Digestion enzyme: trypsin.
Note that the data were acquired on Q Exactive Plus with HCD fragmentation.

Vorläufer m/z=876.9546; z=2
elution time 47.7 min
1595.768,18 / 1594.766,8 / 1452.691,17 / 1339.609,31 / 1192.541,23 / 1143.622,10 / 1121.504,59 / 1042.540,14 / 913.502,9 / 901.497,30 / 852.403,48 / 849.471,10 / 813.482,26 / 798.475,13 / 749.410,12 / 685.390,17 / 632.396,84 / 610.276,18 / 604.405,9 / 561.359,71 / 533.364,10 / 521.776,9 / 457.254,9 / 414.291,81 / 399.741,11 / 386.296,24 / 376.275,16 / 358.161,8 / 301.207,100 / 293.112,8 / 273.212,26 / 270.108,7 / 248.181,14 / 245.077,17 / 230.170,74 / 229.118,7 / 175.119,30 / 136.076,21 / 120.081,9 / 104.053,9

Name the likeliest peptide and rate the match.
[TMT6plex]-AIFAPGDLEQC[Carbamidomethyl]FR (confidence 99%)

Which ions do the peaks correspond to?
{"120.081": "imm F", "175.119": "y1", "229.118": "DL internal", "230.170": "intact tag", "270.108": "PGD internal", "273.212": "a1", "301.207": "b1", "358.161": "DLE internal", "386.296": "a2", "414.291": "b2", "533.364": "a3", "561.359": "b3", "604.405": "a4", "610.276": "y4", "632.396": "b4", "852.403": "y6", "901.497": "b7", "1121.504": "y9", "1143.622": "b9", "1192.541": "y10", "1339.609": "y11", "1452.691": "y12"}

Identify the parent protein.
2-oxoacid:acceptor oxidoreductase subunit alpha (E8L03_01995, A0ABX6NB06), residues 323 to 335 (shared; other genes: 1).

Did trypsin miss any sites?
Zero missed sites.

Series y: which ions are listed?
y1, y4, y6, y9, y10, y11 and y12.